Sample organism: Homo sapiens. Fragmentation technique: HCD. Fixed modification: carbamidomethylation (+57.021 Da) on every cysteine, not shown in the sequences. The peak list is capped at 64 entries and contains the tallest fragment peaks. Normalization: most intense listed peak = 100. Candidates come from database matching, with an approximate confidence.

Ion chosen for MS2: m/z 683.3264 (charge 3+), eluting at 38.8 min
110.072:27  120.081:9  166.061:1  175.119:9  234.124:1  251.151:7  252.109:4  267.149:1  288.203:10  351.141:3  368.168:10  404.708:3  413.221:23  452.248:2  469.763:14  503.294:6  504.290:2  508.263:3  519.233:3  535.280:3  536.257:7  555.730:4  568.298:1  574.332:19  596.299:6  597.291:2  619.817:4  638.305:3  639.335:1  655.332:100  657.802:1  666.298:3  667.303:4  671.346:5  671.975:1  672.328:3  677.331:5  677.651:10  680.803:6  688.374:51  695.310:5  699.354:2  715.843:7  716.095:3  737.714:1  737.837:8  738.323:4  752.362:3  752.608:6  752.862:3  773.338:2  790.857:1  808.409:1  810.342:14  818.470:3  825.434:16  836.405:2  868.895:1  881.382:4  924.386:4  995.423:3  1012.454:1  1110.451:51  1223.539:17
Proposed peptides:
1) FFREDDGGADLHNATNLR - high, 99%
Mods: none
Molecular formula: C87H130N28O30
Calculated mass: 2046.9508 Da
Share of listed intensity explained: 62%
Cleavages seen: 11 of 17
Protein: Uncharacterized protein KIAA0930 (KIAA0930, Q6ICG6)
Species: Homo sapiens
Observed mass: 2046.957 Da
Order taken from the database: F1-D5, T15-N16
Explained peaks:
110.072:27[imm H]  120.081:9[imm F]  166.061:1[unassigned]  175.119:9[y1]  234.124:1[unassigned]  251.151:7[LH internal]  252.109:4[HN internal]  267.149:1[a2]  288.203:10[y2]  351.141:3[unassigned]  368.168:10[unassigned]  404.708:3[y7-NH3(2+)]  413.221:23[y7(2+)]  452.248:2[unassigned]  469.763:14[y8(2+)]  503.294:6[y4]  504.290:2[unassigned]  508.263:3[unassigned]  519.233:3[unassigned]  535.280:3[unassigned]  536.257:7[unassigned]  555.730:4[b10(2+)]  568.298:1[unassigned]  574.332:19[y5]  596.299:6[unassigned]  597.291:2[unassigned]  619.817:4[y12(2+)]  638.305:3[unassigned]  639.335:1[unassigned]  655.332:100[unassigned]  657.802:1[unassigned]  666.298:3[unassigned]  667.303:4[unassigned]  671.346:5[y6-NH3]  671.975:1[unassigned]  672.328:3[unassigned]  677.331:5[y13(2+)]  677.651:10[parent-NH3(3+)]  680.803:6[b12(2+)]  688.374:51[y6]  695.310:5[b5]  699.354:2[unassigned]  715.843:7[unassigned]  716.095:3[unassigned]  737.714:1[unassigned]  737.837:8[unassigned]  738.323:4[unassigned]  752.362:3[unassigned]  752.608:6[unassigned]  752.862:3[unassigned]  773.338:2[b14(2+)]  790.857:1[y15-NH3(2+)]  808.409:1[y7-NH3]  810.342:14[b6]  818.470:3[unassigned]  825.434:16[y7]  836.405:2[unassigned]  868.895:1[y16-NH3(2+)]  881.382:4[unassigned]  924.386:4[b8]  995.423:3[b9]  1012.454:1[unassigned]  1110.451:51[b10]  1223.539:17[b11]